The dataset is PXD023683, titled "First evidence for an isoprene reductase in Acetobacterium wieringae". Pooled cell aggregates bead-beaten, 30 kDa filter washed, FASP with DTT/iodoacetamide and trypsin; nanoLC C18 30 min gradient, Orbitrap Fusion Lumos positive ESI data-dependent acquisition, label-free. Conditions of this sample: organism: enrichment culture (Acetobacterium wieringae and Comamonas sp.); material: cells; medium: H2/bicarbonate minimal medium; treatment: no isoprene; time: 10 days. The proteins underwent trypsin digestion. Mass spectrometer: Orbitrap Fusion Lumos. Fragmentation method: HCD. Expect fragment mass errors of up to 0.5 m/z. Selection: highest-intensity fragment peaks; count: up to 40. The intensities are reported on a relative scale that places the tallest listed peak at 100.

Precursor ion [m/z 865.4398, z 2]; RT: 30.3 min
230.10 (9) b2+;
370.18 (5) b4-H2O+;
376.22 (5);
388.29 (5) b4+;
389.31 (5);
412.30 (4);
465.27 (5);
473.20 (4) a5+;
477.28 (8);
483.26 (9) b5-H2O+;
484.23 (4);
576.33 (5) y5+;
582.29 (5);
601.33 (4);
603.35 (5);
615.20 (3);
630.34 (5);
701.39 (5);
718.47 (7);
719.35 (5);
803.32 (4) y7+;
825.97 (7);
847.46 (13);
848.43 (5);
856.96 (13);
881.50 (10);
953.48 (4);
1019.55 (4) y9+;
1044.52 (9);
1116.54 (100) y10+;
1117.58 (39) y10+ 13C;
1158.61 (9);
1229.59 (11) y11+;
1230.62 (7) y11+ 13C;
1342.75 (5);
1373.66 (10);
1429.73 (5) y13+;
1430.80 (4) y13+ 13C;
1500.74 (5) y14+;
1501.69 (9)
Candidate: TQASLIPSEQVSEANR
Estimated probability: 99%
PTMs: none
Formula: C71H120N22O28
Calculated mass: 1728.8642 Da
Mass error: +0.5 ppm
Explained intensity: 57%
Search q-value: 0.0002
Neutral mass: 1728.865 Da
Stretches of unproven order: T1-Q2, S8-E9, Q10-V11, S12-R16